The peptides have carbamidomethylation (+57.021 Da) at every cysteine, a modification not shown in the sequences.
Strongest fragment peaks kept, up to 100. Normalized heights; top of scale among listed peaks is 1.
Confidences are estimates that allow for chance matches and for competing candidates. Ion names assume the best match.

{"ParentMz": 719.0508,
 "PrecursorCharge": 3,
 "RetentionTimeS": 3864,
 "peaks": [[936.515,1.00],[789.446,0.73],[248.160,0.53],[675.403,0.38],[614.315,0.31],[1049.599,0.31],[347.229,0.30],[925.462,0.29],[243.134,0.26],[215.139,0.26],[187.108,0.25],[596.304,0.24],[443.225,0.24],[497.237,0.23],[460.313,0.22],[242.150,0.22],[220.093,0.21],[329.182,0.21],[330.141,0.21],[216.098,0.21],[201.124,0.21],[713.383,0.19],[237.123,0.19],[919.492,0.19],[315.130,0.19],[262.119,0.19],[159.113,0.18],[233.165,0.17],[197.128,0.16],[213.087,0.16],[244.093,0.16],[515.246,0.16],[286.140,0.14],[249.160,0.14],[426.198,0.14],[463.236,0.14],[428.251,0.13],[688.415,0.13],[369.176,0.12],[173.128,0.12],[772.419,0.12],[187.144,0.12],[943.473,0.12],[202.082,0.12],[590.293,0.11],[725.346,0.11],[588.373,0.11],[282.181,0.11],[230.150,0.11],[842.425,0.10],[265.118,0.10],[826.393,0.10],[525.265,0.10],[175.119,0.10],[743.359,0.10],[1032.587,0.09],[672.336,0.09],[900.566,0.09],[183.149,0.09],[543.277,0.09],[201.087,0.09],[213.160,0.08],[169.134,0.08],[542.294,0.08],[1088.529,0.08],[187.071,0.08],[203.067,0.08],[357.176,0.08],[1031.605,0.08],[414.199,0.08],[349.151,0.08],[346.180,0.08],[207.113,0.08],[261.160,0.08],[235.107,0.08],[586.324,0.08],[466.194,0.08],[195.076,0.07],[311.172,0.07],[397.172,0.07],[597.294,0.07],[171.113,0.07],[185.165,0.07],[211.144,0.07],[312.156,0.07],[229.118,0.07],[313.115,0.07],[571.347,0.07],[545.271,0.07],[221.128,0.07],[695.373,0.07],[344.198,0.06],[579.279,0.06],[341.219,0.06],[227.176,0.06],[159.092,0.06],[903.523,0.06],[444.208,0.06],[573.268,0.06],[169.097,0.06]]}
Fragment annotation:
* 248.160 = y2
* 347.229 = y3
* 460.313 = y4
* 588.373 = y5
* 675.403 = y6
* 789.446 = y7
* 936.515 = y8
* 1049.599 = y9
* 187.108 = b2
* 428.251 = b4
* 543.277 = b5
* 614.315 = b6
* 713.383 = b7
* 842.425 = b8
* 943.473 = b9
* 230.150 = y2-H2O
* 571.347 = y5-NH3
* 772.419 = y7-NH3
* 919.492 = y8-NH3
* 169.097 = b2-H2O
* 282.181 = b3-H2O
* 525.265 = b5-H2O
* 596.304 = b6-H2O
* 597.294 = b6-NH3
* 695.373 = b7-H2O
* 925.462 = b9-H2O
* 1088.529 = b10-H2O
* 159.113 = a2
* 171.113 = int AV
* 173.128 = int SL-CO
* 185.165 = int LV-CO
* 187.071 = int DA
* 201.124 = int SL
* 202.082 = int NS
* 213.160 = int LV
* 216.098 = int SQ
* 229.118 = int VE
* 233.165 = int LF-CO
* 237.123 = int TY-CO
* 242.150 = int LQ
* 244.093 = int QD
* 261.160 = int LF
* 262.119 = int FN
* 265.118 = int TY
* 286.140 = int DAV
* 311.172 = int SLQ-H2O
* 315.130 = int QDA
* 329.182 = int SLQ
* 330.141 = int NSQ
* 341.219 = int QLV
* 349.151 = int FNS
* 357.176 = int LQD
* 414.199 = int QDAV
* 443.225 = int NSQL
* 444.208 = int SLQD
ID: VSLQDAVETYLFNSQLVTK
Posterior probability: 99%
Runners-up: none found
PTMs: none
Theoretical neutral mass: 2154.1208 Da
Backbone bonds with an ion: 15 of 18
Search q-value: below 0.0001
Source protein: N-succinylarginine dihydrolase (astB, B6EQ59)
Protein positions: 297-315
Observed mass: 2154.131 Da
Order taken from the database: V1-S2, L3-Q4, T18-K19

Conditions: The sample under study is from Aliivibrio salmonicida LFI1238. Digestion of the proteins employed trypsin. Instrument used: Q Exactive. Fragmentation used: HCD.